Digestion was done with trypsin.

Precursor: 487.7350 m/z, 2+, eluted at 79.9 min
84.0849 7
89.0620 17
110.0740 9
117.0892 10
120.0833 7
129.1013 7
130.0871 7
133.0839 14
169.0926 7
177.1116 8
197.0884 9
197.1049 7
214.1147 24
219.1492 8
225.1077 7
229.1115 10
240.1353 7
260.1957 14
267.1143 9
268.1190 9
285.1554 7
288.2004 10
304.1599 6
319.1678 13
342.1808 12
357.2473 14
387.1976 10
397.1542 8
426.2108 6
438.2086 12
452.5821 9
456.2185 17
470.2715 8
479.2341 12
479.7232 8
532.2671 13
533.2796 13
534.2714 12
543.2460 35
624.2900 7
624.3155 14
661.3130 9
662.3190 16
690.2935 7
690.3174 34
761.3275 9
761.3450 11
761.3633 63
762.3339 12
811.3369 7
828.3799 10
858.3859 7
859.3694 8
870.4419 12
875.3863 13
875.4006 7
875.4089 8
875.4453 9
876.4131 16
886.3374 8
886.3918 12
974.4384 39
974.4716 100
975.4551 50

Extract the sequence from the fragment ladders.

Neutral precursor mass: 973.455 Da, from m/z 487.7350 at charge 2+.

y ladder as read from the C-terminus, with water plus a proton (19.018) as the base:
y ion 456.2185: +437.2007 = an unread stretch
y ion 543.2460: +87.0275 = S
y ion 690.3174: +147.0714 = F
y ion 761.3633: +71.0459 = A
y ion 875.4006: +114.0373 = N
Gap between the last y ion and the whole peptide (MH+): 99.06 = V

The b ions, taken from the N-terminus, build up from a proton (1.007):
b2 214.1147: +213.1074 = maybe G + R, or N + V; order not shown
b3 285.1554: +71.0407 = A
b ion 828.3799: +543.2245 = an unread stretch
From the end of the b ladder to the whole peptide (MH+, less water): 128.07 = K

The complement of y 456.2185 lies 309.13 from b 828.3799: an unread stretch

These singly charged ions give only part of the sequence: VNAFS[gap 309.13]K.

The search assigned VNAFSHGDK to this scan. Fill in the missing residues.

309.13 Da is HGD, whose residues add up to 309.107.
Whole peptide: calculated 973.462 Da, measured 973.455.

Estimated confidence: 99%
Matched peaks:
precursor 974.47
y7 761.36
y5 543.25
y6 690.32
b2 214.11
y4 456.22
y8 2+ 438.21
precursor-NH3 2+ 479.23
b8 828.38
immonium H 110.07
b2-NH3 197.09
b3 285.16
y1-H2O 129.10
b8-NH3 811.34
immonium F 120.08
y1-NH3 130.09
y8-NH3 858.39
y8 875.40